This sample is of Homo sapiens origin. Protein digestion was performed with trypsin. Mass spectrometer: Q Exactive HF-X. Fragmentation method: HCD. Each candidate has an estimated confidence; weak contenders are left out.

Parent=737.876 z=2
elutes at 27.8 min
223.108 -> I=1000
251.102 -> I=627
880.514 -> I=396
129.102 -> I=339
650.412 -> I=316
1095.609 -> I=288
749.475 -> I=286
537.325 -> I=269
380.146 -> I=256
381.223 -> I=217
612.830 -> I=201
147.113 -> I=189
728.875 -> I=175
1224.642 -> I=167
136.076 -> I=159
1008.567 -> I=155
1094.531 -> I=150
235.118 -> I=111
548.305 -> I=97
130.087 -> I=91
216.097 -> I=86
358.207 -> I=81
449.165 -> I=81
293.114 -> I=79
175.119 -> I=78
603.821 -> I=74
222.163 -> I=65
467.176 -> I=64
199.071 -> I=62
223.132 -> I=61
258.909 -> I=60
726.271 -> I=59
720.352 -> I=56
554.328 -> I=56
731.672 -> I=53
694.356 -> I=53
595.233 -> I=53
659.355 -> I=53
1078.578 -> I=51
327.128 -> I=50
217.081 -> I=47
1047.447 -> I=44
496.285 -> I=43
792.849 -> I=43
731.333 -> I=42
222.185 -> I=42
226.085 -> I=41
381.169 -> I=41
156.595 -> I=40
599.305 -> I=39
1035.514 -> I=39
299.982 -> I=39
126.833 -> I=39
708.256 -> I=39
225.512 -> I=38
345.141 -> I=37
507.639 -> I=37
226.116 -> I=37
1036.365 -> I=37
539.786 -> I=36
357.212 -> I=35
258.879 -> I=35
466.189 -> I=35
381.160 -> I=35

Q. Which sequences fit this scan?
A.
- SYESQMVIRPHK, probability 99%

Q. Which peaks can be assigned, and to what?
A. y1-H2O 129.102; y1-NH3 130.087; imm(Y) 136.076; y1 147.113; internal ES-H2O 199.071; internal SQ 216.097; internal ES 217.081; a2 223.108; internal PH 235.118; b2 251.102; internal YE 293.114; internal ESQ-H2O 327.128; internal ESQ 345.141; b3 380.146; y3 381.223; b4-H2O 449.165; b4 467.176; y8-NH3++ 496.285; y4 537.325; y9-NH3++ 539.786; y9++ 548.305; b5 595.233; y10-H2O++ 603.821; y10++ 612.830; y5 650.412; y11++ 694.356; b6-H2O 708.256; b6 726.271; parent-H2O++ 728.875; y6 749.475; y7 880.514; y8 1008.567; y9-NH3 1078.578; b9 1094.531; y9 1095.609; y10 1224.642

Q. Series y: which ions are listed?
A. y1, y3, y4, y5, y6, y7, y8, y9, y10 and y11.

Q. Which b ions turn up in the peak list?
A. b2, b3, b4, b5, b6 and b9.